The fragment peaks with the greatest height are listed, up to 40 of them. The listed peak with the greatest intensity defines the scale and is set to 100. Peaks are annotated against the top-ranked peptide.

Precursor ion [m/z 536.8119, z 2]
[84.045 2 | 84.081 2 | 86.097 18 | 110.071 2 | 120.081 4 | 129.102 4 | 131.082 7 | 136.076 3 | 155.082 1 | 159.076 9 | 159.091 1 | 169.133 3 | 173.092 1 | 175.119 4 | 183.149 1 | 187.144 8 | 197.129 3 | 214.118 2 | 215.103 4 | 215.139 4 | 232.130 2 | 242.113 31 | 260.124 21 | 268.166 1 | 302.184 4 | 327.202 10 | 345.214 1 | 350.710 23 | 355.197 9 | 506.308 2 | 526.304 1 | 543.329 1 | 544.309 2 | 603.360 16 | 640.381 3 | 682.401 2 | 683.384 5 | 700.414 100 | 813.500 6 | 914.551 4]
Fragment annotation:
m/z 175.12: y1
m/z 506.31: y4
m/z 603.36: y5
m/z 302.18: y5(2+)
m/z 700.41: y6
m/z 350.71: y6(2+)
m/z 813.50: y7
m/z 914.55: y8
m/z 159.08: b2
m/z 260.12: b3
m/z 683.38: y6-NH3
m/z 242.11: b3-H2O
m/z 355.20: b4-H2O
m/z 131.08: a2
m/z 232.13: a3
m/z 155.08: int AT-H2O
m/z 173.09: int AT
m/z 187.14: int TL-CO
m/z 197.13: int TL-H2O
m/z 215.14: int TL
m/z 526.30: int PPFLA
m/z 86.10: imm L/I
m/z 120.08: imm F
Matches:
  SATLPPFLAR - 99%
Modified residues: none; Mass error: +1.5 ppm; Bond coverage: 6 of 9; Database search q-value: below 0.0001; Protein: DUF4604 domain-containing protein (SMACR_02045, A0A8S8ZQ52); Species: Sordaria macrospora; Neutral mass: 1071.609 Da

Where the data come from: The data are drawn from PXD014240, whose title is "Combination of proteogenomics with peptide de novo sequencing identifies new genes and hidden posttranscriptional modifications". The biological source of the sample is Sordaria macrospora. Proteogenomics study refining the genome annotation of the model fungus Sordaria macrospora by combining database searches, six-frame translation and de novo peptide sequencing. Wild-type mycelium was grown in different media (BMM, CM, SWG) and for different times (2 to 7 days) to cover developmental and physiological states, including detection of A-to-I RNA editing events. The enzyme used for digestion was trypsin.